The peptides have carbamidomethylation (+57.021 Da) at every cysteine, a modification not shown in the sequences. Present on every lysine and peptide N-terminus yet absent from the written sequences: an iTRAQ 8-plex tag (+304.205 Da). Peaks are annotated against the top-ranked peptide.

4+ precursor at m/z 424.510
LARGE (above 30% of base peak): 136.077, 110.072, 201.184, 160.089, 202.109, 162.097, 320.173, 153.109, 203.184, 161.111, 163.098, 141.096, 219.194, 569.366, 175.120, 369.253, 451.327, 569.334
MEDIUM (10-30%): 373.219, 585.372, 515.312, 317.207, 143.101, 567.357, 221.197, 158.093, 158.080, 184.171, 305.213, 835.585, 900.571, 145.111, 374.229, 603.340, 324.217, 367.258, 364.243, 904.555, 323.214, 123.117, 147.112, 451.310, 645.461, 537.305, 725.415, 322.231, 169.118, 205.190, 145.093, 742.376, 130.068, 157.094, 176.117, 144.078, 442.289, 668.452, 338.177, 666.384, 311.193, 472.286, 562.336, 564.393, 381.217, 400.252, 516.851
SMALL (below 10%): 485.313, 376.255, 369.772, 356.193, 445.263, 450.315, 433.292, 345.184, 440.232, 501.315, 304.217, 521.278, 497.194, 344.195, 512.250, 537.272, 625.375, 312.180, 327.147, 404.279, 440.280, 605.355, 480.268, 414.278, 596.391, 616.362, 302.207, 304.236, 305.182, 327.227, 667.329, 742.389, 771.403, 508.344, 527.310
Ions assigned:
mz,ion
175.120,y(1) +R
373.219,y(3) +PT
472.286,y(4) +V
569.334,y(5) +P
666.384,y(6) +P
369.253,b(1)^2 +K
900.571,b(2) +Y
515.312,b(3)^2 +E
158.093,y(1)-NH3
356.193,y(3)-NH3
136.077,immonium Y
305.213,intact tag
What it could be:
1. KYEPPVPTR	90%
Chemical formula: C64[13C]14H127N19[15N]2O20
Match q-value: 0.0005
Neutral mass: 1694.011 Da
Order not fixed by the main ion series: P7-T8

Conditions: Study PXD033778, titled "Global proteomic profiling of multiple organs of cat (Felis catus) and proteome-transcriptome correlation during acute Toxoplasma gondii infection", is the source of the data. The sample was obtained from Felis catus. Conditions of this sample: time: 7 days post-infection. Cleavage enzyme: trypsin. For these measurements the instrument was TripleTOF 5600.